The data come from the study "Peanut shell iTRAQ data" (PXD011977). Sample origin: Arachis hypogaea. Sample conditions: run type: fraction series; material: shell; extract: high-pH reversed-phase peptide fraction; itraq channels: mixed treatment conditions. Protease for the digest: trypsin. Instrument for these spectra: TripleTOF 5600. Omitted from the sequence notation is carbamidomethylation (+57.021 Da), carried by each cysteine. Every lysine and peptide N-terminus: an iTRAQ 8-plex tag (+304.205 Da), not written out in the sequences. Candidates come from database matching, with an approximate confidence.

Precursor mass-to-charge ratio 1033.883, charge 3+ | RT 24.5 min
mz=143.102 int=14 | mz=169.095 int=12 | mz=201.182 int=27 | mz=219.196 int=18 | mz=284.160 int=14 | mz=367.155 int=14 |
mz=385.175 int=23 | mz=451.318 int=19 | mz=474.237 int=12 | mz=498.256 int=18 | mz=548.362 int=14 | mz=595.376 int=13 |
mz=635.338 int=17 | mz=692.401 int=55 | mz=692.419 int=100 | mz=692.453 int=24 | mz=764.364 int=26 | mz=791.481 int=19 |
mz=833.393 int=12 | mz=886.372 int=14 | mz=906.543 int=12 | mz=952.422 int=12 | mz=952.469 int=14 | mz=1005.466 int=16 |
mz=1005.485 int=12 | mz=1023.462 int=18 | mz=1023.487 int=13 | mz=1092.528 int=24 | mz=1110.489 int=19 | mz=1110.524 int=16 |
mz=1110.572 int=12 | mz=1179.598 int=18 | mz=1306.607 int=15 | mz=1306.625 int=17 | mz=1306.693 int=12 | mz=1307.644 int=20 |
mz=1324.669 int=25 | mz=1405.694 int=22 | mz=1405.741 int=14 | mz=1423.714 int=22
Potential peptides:
#1 SNEESTASLTVPASELSADDVPGSK 0.99
Mods: only the fixed ones | Chemical formula: C116[13C]14H215N33[15N]2O51 | Calculated monoisotopic mass: 3098.5717 Da | Share of listed intensity explained: 55% | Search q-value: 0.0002 | Measured neutral mass: 3098.627 Da | Residues the ladder does not order: S1-E3, S5-T6, L9-T10, P12-L16, S17-D20, G23-S24
Fragment matches: y4 = 692.419, b4 = 764.364, b10 = 1324.669, b8-H2O = 1092.528, b11 = 1423.714, b11-H2O = 1405.694, b10-NH3 = 1307.644, y5 = 791.481, y1 = 451.318, y9 = 1179.598, int. PASEL = 498.256, b10-H2O = 1306.625, b3 = 635.338, b8 = 1110.524, b6 = 952.469, y3 = 595.376, b7 = 1023.487, int. PA = 169.095, b7-H2O = 1005.485, b5-H2O = 833.393